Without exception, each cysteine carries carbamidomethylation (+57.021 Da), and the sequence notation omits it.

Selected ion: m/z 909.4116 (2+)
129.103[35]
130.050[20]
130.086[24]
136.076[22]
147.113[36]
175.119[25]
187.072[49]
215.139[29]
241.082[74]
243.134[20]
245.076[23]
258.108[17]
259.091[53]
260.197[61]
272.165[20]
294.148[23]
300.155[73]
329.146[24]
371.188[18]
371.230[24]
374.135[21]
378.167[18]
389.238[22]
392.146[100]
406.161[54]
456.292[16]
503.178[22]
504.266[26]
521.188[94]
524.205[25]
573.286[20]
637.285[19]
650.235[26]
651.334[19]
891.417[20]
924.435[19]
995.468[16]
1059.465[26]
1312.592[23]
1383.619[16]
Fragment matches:
147.113,y1 +K
294.148,y2 +M[+15.9949]
524.205,y4 +DD
637.285,y5 +L
1059.465,y9
187.072,b2 +GE
300.155,b3 +I
371.188,b4 +A
129.103,y1-18
130.086,y1-17
392.146,y3-17
573.286,y5-64
924.435,y8-64
995.468,y9-64
1312.592,y12-64
1383.619,y13-64
136.076,imm(Y)
First choice: GEIAASTEATSYLDDM[+15.9949]K 99%
PTMs: oxidation on M16 | Elemental formula: C75H120N18O32S | Monoisotopic mass: 1816.8037 Da | Matched intensity: 43% | Bonds covered: 8 of 16 | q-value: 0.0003 | Protein: Major facilitator superfamily (MFS) profile domain-containing protein (spin-1, O01927) | Protein positions: 248-264

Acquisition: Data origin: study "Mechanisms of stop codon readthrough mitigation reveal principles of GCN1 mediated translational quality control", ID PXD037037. The study covers Caenorhabditis elegans and Homo sapiens. Digest: trypsin. Setup: Q Exactive HF, HCD.